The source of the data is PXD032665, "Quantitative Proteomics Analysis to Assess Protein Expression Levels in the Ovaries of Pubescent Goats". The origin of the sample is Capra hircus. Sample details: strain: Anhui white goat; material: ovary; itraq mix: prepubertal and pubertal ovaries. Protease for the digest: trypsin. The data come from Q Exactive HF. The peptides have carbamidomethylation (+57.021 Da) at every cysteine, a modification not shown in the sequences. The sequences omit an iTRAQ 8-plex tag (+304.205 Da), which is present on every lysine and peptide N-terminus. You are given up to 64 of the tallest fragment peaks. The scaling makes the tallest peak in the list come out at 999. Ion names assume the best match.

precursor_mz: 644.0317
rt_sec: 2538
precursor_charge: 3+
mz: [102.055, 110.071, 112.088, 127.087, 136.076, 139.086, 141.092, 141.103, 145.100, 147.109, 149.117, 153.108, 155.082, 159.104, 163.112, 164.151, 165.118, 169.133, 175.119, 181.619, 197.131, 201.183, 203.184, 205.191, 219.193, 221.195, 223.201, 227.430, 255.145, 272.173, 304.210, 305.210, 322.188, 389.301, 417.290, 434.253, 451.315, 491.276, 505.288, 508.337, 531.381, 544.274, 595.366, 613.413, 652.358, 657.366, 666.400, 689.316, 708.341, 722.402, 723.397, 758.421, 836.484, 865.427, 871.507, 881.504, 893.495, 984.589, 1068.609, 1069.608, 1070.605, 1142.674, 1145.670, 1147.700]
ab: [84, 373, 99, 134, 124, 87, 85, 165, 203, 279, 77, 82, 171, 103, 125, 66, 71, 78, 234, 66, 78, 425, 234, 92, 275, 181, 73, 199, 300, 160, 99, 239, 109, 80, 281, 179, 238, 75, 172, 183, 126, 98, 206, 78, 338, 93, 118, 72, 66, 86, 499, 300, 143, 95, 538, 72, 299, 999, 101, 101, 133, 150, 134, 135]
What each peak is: immonium E 102.06, intact tag 305.21, b1 434.25, y1 451.32, b2 505.29, y2 508.34, y3 595.37, b3 652.36, y4 666.40, b4 723.40, b5 836.48, b6 893.50
Best candidate: EAFAIGLGGGSASGK [confident, 99%]
Mods: only the fixed ones
Theoretical neutral mass: 1929.0781 Da
Precursor error: -2.5 ppm
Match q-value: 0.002
From protein: Uridine-cytidine kinase (UCKL1, A0A8C2QUW6)
Location: 97-111
Protein's organism: Capra hircus
Precursor neutral mass: 1929.073 Da